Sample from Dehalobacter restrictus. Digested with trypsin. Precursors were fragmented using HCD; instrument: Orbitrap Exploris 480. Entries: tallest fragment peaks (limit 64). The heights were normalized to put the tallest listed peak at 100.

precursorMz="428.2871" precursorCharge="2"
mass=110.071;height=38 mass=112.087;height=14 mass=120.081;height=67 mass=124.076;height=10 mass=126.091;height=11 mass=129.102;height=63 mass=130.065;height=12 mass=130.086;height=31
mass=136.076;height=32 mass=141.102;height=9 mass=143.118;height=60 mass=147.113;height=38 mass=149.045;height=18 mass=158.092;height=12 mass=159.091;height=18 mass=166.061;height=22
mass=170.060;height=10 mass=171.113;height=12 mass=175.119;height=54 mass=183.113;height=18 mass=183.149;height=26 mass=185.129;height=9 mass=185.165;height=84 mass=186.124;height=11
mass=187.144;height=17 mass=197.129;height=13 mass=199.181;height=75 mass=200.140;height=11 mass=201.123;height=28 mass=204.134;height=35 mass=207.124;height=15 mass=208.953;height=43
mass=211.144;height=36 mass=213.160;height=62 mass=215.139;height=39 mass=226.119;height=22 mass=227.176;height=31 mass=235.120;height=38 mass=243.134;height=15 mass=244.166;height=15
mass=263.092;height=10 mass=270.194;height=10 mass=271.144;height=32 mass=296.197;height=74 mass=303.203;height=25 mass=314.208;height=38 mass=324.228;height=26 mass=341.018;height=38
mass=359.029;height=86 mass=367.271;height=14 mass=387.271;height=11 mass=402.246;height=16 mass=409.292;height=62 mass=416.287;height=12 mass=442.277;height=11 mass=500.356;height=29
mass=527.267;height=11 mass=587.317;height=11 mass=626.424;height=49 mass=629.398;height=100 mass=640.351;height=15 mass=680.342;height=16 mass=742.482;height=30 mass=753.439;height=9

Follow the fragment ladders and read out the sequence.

The precursor appears at m/z 428.2871 with charge 2+; its neutral mass is 854.560 Da.

Reading the y ions from the C-terminus, with water plus a proton (19.018) as the start:
y1 175.119: +156.101 = R
y3 387.271: +212.152 = a mass that would fit L/I + V
y4 500.356: +113.085 = L/I
y5 629.398: +129.042 = E
y6 742.482: +113.084 = L/I
The gap from the last y ion to the whole peptide (MH+) is 113.08, which corresponds to L/I

Combined: LLEL[212.152 Da]R. These steps give only the mass of each gap. L stands for leucine or isoleucine, which have the same mass.

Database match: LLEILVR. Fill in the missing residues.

212.152 = LV (calculated 212.152)
The whole peptide comes to 854.559 Da, against 854.560 measured.

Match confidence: probable
Ions assigned: 175.119: y1 | 387.271: y3 | 500.356: y4 | 629.398: y5 | 742.482: y6 | 227.176: b2 | 158.092: y1-NH3 | 199.181: a2 | 112.087: imm R-NH3